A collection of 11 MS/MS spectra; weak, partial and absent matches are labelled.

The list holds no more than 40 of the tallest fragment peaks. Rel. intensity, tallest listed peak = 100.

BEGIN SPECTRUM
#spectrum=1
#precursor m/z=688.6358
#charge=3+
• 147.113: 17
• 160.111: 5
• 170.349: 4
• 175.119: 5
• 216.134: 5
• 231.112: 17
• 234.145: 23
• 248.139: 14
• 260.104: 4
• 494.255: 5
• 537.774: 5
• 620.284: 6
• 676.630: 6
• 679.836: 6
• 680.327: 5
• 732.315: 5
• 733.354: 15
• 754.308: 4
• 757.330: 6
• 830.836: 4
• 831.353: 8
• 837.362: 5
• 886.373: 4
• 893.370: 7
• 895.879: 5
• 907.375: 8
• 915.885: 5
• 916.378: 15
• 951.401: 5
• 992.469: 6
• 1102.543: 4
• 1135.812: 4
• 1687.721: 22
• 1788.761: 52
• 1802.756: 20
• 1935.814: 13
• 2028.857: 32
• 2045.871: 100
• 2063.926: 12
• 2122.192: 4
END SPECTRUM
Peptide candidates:
* QFTSSTSYNRGDSTFESK, carrying a sodium ion in place of a proton (+21.982 Da) at an undetermined site (low)
Peak assignments: {"147.11": "y1", "216.13": "y2-H2O", "234.15": "y2", "248.14": "a2", "680.33": "y6-H2O", "757.33": "y13(2+)", "886.37": "y16-NH3(2+)", "907.38": "b16-NH3(2+)", "915.89": "b16(2+)", "1687.72": "y15", "1788.76": "y16", "1935.81": "y17"}

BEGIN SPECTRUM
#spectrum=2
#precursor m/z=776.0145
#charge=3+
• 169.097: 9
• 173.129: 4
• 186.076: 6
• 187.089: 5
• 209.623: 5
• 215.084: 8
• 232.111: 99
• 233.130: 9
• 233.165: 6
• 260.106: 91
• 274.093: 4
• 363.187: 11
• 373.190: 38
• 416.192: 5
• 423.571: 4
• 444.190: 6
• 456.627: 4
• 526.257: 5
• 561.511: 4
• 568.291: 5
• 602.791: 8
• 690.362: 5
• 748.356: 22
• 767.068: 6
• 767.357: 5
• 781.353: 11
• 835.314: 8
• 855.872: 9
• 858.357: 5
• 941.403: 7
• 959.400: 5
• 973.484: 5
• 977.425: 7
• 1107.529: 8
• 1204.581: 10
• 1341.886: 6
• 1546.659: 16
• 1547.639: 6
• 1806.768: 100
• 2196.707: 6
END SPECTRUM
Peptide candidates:
* C(+57.02)VLFPYGGC(+57.02)QGN(+0.98)GNKFYSEK (medium)
* C(+57.02)VLFPYGGC(+57.02)QGNGN(+0.98)KFYSEK (very low)
The peaks do not settle the modification site.
Peak assignments (first sequence): {"232.11": "a2", "260.11": "b2", "363.19": "y3", "373.19": "b3", "977.43": "y17(2+)", "1546.66": "y14", "1806.77": "y16"}

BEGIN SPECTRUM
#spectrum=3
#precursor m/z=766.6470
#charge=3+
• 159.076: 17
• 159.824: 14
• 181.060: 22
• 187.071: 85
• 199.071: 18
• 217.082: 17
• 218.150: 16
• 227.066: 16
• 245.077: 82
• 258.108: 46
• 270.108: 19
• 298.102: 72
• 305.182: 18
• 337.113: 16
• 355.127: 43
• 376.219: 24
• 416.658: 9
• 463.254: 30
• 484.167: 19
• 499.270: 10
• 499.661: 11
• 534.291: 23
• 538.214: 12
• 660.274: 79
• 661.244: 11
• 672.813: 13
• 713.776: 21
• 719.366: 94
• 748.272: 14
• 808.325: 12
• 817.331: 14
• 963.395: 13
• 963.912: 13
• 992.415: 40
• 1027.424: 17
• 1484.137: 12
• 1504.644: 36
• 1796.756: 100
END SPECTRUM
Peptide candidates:
* EDAGEYEC(+57.02)HASN(+0.98)SQGQASASAK (medium)
* EDAGEYEC(+57.02)HASNSQ(+0.98)GQASASAK (very low)
The peaks do not settle the modification site.
Peak assignments (first sequence): {"159.08": "int(AS)", "187.07": "int(DA)", "217.08": "a2", "218.15": "y2", "227.07": "b2-H2O", "245.08": "b2", "258.11": "int(AGE)", "298.10": "b3-H2O", "305.18": "y3", "355.13": "b4-H2O", "376.22": "y4", "463.25": "y5", "484.17": "b5-H2O", "534.29": "y6", "672.81": "y14(2+)", "719.37": "y8", "963.40": "y18(2+)", "1027.42": "y20(2+)", "1504.64": "y15", "1796.76": "y17"}

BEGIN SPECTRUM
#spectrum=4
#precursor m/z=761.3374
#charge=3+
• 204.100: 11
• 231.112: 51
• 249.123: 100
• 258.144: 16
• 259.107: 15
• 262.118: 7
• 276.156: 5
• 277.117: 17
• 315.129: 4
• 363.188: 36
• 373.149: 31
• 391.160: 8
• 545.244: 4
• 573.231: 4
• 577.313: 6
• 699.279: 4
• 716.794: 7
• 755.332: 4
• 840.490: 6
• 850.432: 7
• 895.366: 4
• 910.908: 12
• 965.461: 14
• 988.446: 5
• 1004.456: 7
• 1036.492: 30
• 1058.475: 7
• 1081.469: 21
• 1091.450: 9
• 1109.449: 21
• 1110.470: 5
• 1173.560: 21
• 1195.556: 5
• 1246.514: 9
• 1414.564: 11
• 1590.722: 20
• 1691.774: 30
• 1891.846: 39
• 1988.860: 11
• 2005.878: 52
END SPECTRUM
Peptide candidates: not identified

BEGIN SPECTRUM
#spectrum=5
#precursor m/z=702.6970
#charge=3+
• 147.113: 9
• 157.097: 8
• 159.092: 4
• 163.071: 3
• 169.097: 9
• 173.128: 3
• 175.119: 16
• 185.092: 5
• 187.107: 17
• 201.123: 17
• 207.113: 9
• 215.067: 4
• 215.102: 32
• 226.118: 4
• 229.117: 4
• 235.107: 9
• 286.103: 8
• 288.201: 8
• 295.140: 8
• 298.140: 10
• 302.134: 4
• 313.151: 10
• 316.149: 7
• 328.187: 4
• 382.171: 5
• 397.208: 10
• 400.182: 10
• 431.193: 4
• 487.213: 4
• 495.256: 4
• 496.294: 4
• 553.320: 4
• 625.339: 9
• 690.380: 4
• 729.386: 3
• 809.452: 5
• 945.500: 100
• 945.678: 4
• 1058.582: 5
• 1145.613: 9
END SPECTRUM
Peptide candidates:
* VDLSFSPSQSLPASHAH(+57.02)LR (low)
* VDLSFSPSQSLPASH(+57.02)AHLR (very low)
The peaks do not settle the modification site.
Peak assignments (first sequence): {"157.10": "int(SP-CO)", "169.10": "int(PA)", "173.13": "int(LS-CO)", "175.12": "y1", "185.09": "int(SP)", "187.11": "a2", "201.12": "int(LS)", "207.11": "int(SF-CO)", "215.10": "b2", "229.12": "int(DL)", "235.11": "int(SF)", "288.20": "y2", "295.14": "int(PSQ-H2O)", "298.14": "int(DLS-H2O)", "313.15": "int(PSQ)", "316.15": "int(DLS)", "328.19": "b3", "397.21": "b4-H2O", "400.18": "int(SPSQ)", "553.32": "y4", "690.38": "y5", "729.39": "y13(2+)", "945.50": "y8", "1058.58": "y9", "1145.61": "y10"}

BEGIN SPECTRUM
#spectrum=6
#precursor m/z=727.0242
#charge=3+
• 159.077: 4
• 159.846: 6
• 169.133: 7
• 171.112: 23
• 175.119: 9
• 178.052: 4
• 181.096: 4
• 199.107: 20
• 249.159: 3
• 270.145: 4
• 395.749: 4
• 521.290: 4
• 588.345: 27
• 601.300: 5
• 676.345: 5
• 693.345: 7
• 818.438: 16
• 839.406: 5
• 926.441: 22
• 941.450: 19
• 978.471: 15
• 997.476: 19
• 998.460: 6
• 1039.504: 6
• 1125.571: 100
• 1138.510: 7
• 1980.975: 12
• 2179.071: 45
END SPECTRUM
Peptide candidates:
* TPVSDRVTK(+57.02)C(+57.02)C(+57.02)TESLVNR (very low)
* TPVSD(+57.02)RVTKC(+57.02)C(+57.02)TESLVNR (very low)
The peaks do not settle the modification site.
Peak assignments (first sequence): {"171.11": "a2", "175.12": "y1", "181.10": "b2-H2O", "199.11": "b2", "521.29": "b9(2+)", "588.35": "y5", "601.30": "b10(2+)", "693.35": "y17(3+)", "818.44": "y7", "941.45": "y15(2+)", "978.47": "y8", "1039.50": "y17(2+)", "1138.51": "y9", "1980.98": "y16", "2179.07": "precursor"}

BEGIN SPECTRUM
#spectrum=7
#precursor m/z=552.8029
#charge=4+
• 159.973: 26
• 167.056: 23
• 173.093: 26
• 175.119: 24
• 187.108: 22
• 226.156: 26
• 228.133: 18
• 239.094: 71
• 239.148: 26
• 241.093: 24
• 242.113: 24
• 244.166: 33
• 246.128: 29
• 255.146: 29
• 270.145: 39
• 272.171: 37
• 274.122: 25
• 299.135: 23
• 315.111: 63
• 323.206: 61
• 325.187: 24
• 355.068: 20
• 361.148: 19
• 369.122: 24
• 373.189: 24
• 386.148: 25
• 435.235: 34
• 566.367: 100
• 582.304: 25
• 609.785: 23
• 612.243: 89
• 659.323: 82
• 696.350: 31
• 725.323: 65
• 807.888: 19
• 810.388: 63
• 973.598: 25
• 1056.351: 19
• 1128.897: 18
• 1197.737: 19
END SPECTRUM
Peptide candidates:
* (+57.02)-C(+57.02)PAPELLGGPSVFLFPPKPK (very low)
Peak assignments: {"226.16": "y2-H2O", "228.13": "int(LGG)", "242.11": "int(GPS)", "244.17": "y2", "299.14": "int(GGPS)", "315.11": "b2", "323.21": "int(PPK)", "325.19": "int(LGGP)", "386.15": "b3", "566.37": "y5", "612.24": "b5", "725.32": "b6", "973.60": "y8"}

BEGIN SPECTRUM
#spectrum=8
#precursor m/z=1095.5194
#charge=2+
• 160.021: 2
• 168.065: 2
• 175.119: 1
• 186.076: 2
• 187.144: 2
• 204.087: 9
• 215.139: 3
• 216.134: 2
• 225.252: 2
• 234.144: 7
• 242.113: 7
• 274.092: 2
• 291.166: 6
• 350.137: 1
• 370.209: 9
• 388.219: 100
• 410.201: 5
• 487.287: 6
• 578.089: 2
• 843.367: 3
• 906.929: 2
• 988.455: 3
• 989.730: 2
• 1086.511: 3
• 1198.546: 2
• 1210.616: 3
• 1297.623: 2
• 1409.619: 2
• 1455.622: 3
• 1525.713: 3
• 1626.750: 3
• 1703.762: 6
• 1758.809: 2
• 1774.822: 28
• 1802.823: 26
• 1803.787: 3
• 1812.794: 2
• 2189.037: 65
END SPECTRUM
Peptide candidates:
* ITYGETGGNSPVQEFTVPGSK, carrying a sodium ion in place of a proton (+21.982 Da) at an undetermined site (fairly high)
Peak assignments: {"187.14": "a2", "215.14": "b2", "216.13": "y2-H2O", "234.14": "y2", "242.11": "int(PGS)", "291.17": "y3", "350.14": "int(YGE)", "370.21": "y4-H2O", "388.22": "y4", "487.29": "y5", "906.93": "y18(2+)", "988.46": "y19(2+)", "1086.51": "precursor-H2O(2+)", "1210.62": "y11", "1297.62": "y12", "1455.62": "b14", "1525.71": "y15", "1626.75": "y16", "1703.76": "b16", "1774.82": "a17", "1802.82": "b17"}

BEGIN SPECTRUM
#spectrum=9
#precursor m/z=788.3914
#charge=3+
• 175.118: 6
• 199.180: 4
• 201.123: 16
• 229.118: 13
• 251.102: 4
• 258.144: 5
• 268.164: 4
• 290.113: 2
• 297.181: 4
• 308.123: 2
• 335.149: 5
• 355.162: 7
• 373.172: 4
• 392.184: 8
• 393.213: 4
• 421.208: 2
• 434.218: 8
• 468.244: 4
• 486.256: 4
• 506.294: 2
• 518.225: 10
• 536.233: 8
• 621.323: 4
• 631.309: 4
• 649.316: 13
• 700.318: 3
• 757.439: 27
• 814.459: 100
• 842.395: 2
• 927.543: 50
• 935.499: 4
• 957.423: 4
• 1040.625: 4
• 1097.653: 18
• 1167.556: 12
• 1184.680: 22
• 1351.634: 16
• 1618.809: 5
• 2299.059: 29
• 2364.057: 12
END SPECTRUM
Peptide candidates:
* KAYELQSDNVYKADLEWLR with a sodium ion in place of a proton (+21.982 Da) (unlocalised) (low)
Peak assignments: {"175.12": "y1", "536.23": "b9(2+)", "842.40": "b7", "957.42": "b8"}

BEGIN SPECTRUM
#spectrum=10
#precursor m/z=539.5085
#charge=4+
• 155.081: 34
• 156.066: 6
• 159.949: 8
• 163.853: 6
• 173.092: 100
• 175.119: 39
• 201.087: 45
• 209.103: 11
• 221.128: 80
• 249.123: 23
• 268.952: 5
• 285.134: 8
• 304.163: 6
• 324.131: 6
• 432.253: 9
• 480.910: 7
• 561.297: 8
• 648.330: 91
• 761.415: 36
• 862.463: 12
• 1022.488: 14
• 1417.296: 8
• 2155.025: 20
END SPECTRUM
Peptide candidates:
* AETFTFHADIC(+57.02)TLSEKER (high)
Peak assignments: {"173.09": "a2", "175.12": "y1", "201.09": "b2", "209.10": "int(HA)", "221.13": "int(TF-CO)", "249.12": "int(TF)", "285.13": "int(FH)", "304.16": "y2", "324.13": "int(HAD)", "432.25": "y3", "561.30": "y4", "648.33": "y5", "761.42": "y6", "862.46": "y7", "1022.49": "y8"}

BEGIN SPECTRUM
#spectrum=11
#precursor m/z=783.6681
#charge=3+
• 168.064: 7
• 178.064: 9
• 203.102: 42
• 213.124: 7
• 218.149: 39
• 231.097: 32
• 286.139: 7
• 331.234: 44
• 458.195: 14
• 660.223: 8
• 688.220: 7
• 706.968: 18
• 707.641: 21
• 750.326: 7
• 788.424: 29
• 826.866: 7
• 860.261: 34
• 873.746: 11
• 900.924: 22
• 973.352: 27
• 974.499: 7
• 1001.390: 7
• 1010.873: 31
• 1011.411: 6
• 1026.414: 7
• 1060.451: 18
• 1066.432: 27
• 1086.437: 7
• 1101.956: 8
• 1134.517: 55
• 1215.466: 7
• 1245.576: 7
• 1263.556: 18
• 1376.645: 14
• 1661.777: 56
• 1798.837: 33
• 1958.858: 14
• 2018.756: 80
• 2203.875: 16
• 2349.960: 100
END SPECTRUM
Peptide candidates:
* TEC(+57.02)C(+57.02)HGDLLEC(+57.02)ADDRADLAK (high)
Peak assignments: {"203.10": "a2", "218.15": "y2", "231.10": "b2", "286.14": "int(GDL)", "331.23": "y3", "458.20": "int(ADDR)", "660.22": "a5", "688.22": "b5", "706.97": "y18(3+)", "788.42": "y7", "860.26": "b7", "973.35": "b8", "974.50": "y9", "1001.39": "b17-NH3(2+)", "1066.43": "b18(2+)", "1086.44": "b9", "1101.96": "b19(2+)", "1134.52": "y10", "1215.47": "b10", "1245.58": "y11-H2O", "1263.56": "y11", "1376.65": "y12", "1661.78": "y15", "1798.84": "y16", "1958.86": "y17", "2018.76": "b17"}

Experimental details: Organism: Homo sapiens. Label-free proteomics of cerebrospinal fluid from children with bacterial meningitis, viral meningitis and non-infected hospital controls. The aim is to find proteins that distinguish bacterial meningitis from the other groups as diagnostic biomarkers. Proteolysis was carried out with trypsin. Source instrument: Q Exactive. Fragment m/z values are singly charged equivalents where a charge could be assigned, and as recorded otherwise.